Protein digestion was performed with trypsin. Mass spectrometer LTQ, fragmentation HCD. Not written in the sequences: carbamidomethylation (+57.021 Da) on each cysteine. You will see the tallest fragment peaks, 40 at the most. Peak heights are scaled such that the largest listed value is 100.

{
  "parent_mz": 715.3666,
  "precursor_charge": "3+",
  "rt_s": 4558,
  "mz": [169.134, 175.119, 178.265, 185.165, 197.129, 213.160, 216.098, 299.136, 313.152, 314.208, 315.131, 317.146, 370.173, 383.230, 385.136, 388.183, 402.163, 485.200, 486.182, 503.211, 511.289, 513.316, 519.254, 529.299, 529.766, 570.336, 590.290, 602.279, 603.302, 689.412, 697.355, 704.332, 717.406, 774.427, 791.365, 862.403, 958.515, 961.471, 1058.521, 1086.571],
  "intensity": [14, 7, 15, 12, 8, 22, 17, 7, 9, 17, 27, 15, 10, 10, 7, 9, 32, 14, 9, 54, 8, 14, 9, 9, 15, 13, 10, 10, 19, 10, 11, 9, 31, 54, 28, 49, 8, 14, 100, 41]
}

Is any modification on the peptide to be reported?
No, none to report.

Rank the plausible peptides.
  RVSAVGFGPSQPVASNASEAGR (prob. 99%)

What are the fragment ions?
  175.119 y1 +R
  519.254 y5
  590.290 y6 +A
  704.332 y7 +N
  791.365 y8 +S
  862.403 y9 +A
  961.471 y10 +V
  1058.521 y11 +P
  529.766 y11^2+
  513.316 b5
  570.336 b6 +G
  717.406 b7 +F
  774.427 b8 +G
  958.515 b10 +PS
  1086.571 b11 +Q
  689.412 a7
  169.134 internal PV-CO
  197.129 internal PV
  216.098 internal SQ
  313.152 internal PSQ
  370.173 internal GPSQ
  402.163 internal NASE